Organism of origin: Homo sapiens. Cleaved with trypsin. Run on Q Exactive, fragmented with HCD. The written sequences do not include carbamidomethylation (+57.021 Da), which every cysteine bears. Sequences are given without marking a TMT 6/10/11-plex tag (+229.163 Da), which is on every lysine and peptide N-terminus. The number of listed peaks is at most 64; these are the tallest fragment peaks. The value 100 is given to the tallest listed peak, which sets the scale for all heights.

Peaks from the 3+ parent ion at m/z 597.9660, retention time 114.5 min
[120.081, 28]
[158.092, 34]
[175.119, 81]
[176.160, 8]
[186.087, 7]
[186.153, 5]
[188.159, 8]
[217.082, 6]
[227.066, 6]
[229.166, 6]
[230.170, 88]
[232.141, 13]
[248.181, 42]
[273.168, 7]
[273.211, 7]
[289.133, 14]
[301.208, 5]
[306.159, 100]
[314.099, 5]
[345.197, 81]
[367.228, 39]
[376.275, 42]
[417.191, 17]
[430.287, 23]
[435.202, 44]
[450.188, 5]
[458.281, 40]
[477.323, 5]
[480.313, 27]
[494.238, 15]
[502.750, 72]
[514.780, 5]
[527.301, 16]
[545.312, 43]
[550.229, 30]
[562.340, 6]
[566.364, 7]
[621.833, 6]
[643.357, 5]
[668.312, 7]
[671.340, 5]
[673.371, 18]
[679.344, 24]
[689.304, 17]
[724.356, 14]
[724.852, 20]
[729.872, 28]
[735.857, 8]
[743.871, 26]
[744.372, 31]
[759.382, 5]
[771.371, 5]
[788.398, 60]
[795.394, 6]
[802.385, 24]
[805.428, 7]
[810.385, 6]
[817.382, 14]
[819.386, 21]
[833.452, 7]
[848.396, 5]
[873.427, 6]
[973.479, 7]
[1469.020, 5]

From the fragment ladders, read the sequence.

Taking the precursor at m/z 597.9660 with its charge of 3+, we get a neutral mass of 1790.876 Da.

y series (read from the C-terminus; start 19.018, water plus a proton):
y1 175.119: +156.101 = R
y2 306.159: +131.040 = M
y3 435.202: +129.043 = E
y4 550.229: +115.027 = D
Subtracting the last y ion from MH+: 1241.65 = residues left unassigned

b ions: N-terminus first, starting mass one proton (1.007):
b1 345.197: +344.190 = D with the terminal +229.16
b2 458.281: +113.084 = L/I
b3 545.312: +87.031 = S
b4 673.371: +128.059 = Q
b5 788.398: +115.027 = D
b7 973.479: +185.081 = a mass that would fit A + N, or G + Q

Given the precursor mass, the b ion at 973.479 and the y ion at 550.229 break bonds that are 269.18 apart: a mass that would fit L/I + R

Combined: DLSQD[185.081 Da][269.18 Da]DEMR. These steps give only the mass of each gap. L is written for L/I.

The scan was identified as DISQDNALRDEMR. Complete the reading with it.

185.081: NA, 185.080 by calculation
269.18: LR, 269.185 by calculation
The peptide's calculated mass is 1790.878 Da.

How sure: 0.99
Peak identities:
mz,ion
158.09,y1-NH3
175.12,y1
186.09,internal-NA
230.17,cleaved tag
289.13,y2-NH3
306.16,y2
345.20,b1
417.19,y3-H2O
430.29,a2
435.20,y3
458.28,b2
494.24,y8-NH3++
502.75,y8++
527.30,b3-H2O
545.31,b3
550.23,y4
621.83,b9++
673.37,b4
679.34,b10++
689.30,y5-NH3
724.36,y12++
724.85,y12++ isotope
743.87,b11++
744.37,b11++ isotope
771.37,b5-NH3
788.40,b5
802.39,y6-NH3
873.43,y7-NH3
973.48,b7